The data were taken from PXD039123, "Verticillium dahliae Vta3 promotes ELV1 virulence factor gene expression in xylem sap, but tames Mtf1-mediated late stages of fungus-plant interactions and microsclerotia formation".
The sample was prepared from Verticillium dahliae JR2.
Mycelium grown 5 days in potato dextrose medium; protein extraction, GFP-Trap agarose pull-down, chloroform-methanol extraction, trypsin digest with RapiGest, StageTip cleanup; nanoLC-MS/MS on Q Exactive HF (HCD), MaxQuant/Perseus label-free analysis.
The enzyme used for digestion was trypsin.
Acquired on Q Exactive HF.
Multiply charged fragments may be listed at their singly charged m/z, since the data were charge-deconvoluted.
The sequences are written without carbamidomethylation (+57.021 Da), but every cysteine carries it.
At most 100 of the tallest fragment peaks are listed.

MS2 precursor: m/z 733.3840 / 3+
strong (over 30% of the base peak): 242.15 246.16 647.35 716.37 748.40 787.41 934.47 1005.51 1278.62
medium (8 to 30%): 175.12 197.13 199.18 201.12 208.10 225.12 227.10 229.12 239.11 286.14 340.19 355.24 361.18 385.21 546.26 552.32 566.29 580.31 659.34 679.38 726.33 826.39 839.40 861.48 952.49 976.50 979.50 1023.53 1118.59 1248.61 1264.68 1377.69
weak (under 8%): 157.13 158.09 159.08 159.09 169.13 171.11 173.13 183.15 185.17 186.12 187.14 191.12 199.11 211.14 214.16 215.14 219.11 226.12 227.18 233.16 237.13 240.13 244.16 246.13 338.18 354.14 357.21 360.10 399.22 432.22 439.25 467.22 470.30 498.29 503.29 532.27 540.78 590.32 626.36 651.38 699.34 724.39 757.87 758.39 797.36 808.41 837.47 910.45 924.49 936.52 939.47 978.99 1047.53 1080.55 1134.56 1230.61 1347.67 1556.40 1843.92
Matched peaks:
158.09 → y1-NH3
171.11 → internal GL
175.12 → y1
191.12 → internal AF-CO
199.18 → internal LL-CO
201.12 → internal LD-CO
208.10 → y4-NH3(2+)
214.16 → a2
219.11 → internal AF
225.12 → b2-NH3
227.18 → internal LL
229.12 → internal LD
237.13 → internal HV
239.11 → internal TH
242.15 → b2
246.16 → y2
338.18 → internal THV
354.14 → internal DTH
355.24 → b3
361.18 → y3
385.21 → y8-H2O(2+)
432.22 → y4
467.22 → internal LDTH
532.27 → b9-NH3(2+)
540.78 → b9(2+)
546.26 → y5
659.34 → y6
699.34 → y7-NH3
716.37 → y7
757.87 → y14(2+)
787.41 → y8
808.41 → y15(2+)
934.47 → y9
978.99 → y18(2+)
1005.51 → y10
1080.55 → b9
1118.59 → y11
1264.68 → b11
1278.62 → y12
1377.69 → y13
1843.92 → y17
Peptide: LQLLDTHVCLAFAGLNADAR (prob. 99%)
Formula: C96H156N28O29S
Mass error: -0.5 ppm
Intensity explained: 63%
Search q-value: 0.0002
Neutral mass: 2197.130 Da